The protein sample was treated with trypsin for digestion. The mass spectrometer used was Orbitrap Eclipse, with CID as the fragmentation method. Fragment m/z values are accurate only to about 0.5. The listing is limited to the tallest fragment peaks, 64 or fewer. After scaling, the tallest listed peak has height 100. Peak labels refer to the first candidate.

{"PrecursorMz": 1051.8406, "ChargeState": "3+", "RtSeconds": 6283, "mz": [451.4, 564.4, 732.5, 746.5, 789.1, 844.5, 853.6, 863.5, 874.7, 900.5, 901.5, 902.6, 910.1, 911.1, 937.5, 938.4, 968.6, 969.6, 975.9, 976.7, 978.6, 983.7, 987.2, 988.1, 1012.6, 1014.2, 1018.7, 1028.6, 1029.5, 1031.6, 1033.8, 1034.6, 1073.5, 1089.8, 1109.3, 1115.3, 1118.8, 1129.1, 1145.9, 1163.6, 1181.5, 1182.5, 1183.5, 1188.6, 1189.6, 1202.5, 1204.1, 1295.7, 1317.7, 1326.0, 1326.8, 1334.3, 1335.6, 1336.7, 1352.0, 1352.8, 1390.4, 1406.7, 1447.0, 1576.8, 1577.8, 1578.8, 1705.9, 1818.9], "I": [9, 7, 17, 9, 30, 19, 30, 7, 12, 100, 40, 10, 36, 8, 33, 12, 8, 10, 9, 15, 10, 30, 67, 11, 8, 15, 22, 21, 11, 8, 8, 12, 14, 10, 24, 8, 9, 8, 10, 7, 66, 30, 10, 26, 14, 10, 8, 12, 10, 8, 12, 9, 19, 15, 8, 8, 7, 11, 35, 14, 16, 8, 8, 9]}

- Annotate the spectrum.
  y6 746.5
y8 +PG 900.5
y9 +Q 1028.6
y10 +C(cam) 1188.6
y11 +F 1335.6
y13 +EL 1577.8
y15++ +GI 874.7
y17++ +PQ 987.2
y19++ +PF 1109.3
b5 937.5
b6 +P 1034.6
b7 +F 1181.5
b9 +PQ 1406.7
b10++ +G 732.5
b11 +I 1576.8
b12 +E 1705.9
b12++ 853.6
b13 +L 1818.9
b13++ 910.1
b14++ +F 983.7
b21++ 1390.4
b22++ +L 1447.0
b7-H2O 1163.6
b12-H2O++ 844.5
b16-H2O++ 1118.8
b11++ or y13++ 789.1
y8 isotope 901.5
y9 isotope 1029.5
b7 isotope 1182.5
y10 isotope 1189.6
y11 isotope 1336.7
y13 isotope 1578.8

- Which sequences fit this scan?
  (tmtpro)-DWDDTPFPQGIELFC(cam)QPGGWQLSR
Conf.: almost certain
Lower-ranked matches: none close

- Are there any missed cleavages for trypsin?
  It has none.

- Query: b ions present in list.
  b5, b6, b7, b9, b10, b11, b12, b13, b14, b21 and b22.

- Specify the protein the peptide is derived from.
  Myotubularin-related protein 13 (SBF2, Q86WG5), residues 35 to 58.